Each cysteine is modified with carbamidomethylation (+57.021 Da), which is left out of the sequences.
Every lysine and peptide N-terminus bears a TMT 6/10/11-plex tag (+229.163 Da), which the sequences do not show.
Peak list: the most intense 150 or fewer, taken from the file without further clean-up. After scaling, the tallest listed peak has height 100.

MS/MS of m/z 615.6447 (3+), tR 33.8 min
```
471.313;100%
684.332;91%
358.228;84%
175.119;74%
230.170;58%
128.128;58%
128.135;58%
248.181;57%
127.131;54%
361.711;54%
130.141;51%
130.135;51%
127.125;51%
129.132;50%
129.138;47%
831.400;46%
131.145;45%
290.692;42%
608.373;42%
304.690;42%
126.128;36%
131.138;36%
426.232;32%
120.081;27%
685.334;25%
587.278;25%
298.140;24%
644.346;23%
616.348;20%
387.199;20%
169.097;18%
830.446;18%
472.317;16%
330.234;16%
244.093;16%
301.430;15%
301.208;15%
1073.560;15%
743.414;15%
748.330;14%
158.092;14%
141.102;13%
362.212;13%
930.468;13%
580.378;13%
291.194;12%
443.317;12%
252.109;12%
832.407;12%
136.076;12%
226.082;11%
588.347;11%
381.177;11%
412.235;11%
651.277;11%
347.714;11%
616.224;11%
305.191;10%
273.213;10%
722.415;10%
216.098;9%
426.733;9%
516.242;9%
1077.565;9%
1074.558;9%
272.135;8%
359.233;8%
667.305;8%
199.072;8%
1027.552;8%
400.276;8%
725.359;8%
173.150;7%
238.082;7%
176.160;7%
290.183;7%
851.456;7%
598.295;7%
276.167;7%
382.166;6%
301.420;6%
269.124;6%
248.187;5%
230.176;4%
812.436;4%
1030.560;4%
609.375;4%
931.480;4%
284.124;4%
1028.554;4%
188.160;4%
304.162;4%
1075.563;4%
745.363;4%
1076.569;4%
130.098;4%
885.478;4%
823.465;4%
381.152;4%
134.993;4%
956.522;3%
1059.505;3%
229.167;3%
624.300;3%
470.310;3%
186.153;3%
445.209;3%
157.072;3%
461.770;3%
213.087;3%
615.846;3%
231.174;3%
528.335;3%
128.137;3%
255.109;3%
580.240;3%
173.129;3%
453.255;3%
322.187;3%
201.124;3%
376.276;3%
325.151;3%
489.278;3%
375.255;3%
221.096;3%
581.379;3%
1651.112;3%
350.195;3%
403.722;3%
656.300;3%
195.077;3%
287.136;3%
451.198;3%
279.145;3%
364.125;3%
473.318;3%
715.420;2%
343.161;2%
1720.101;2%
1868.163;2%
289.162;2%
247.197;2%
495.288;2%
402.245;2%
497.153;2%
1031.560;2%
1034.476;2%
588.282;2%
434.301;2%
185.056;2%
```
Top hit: QLHNEVFPAEM[Oxidation]ER
P(correct): 0.99
Not ruled out: none in contention
Modified residues: oxidation on M11
Elemental formula: C77[13C]4H126N21[15N]O25S
Theoretical neutral mass: 1843.9090 Da
Precursor mass error: +1.8 ppm
Intensity explained: 69%
Cleavages seen: 11 of 12
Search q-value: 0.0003
Neutral mass: 1843.912 Da
Stretches of unproven order: V6-F7
Identified fragments:
175.119: y1
304.162: y2
451.198: y3
580.240: y4
651.277: y5
748.330: y6
358.228: b1
471.313: b2
608.373: b3
304.690: b3 2+
722.415: b4
361.711: b4 2+
851.456: b5
426.232: b5 2+
158.092: y1-NH3
287.136: y2-NH3
387.199: y3-CH4SO
516.242: y4-CH4SO
587.278: y5-CH4SO
684.332: y6-CH4SO
831.400: y7-CH4SO
930.468: y8-CH4SO
1059.505: y9-CH4SO
330.234: a1
443.317: a2
580.378: a3
823.465: a5
298.140: int(PAE)
325.151: int(NEV-H2O)
343.161: int(NEV)
381.152: int(HNE)
445.209: int(FPAE)
120.081: imm(F)
230.170: tag ion
126.128: tag reporter
127.125: tag reporter
127.131: tag reporter
128.128: tag reporter
128.135: tag reporter
128.137: tag reporter
129.132: tag reporter
129.138: tag reporter
130.135: tag reporter
130.141: tag reporter
131.138: tag reporter
131.145: tag reporter
231.174: tag ion M+1
305.191: b3 2+ M+1
359.233: b1 M+1
362.212: b4 2+ M+1
426.733: b5 2+ M+1
472.317: b2 M+1
473.318: b2 M+2
581.379: a3 M+1
588.282: y5-CH4SO M+1
609.375: b3 M+1
685.334: y6-CH4SO M+1
832.407: y7-CH4SO M+1
931.480: y8-CH4SO M+1

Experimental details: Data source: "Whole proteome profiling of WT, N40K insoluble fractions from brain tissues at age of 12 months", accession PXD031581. The biological material was derived from Mus musculus. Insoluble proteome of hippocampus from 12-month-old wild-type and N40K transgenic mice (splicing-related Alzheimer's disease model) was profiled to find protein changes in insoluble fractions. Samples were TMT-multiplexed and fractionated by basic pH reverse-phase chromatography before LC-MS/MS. The sample: run type: fraction series; material: hippocampus; time: 12 months of age; extract: RIPA-insoluble fraction (8 M urea, 2% SDS); tmt mix: wild type and N40K transgenic; fraction: 34. Peptides were produced with trypsin as the protease. Recorded with HCD fragmentation (instrument: Q Exactive HF).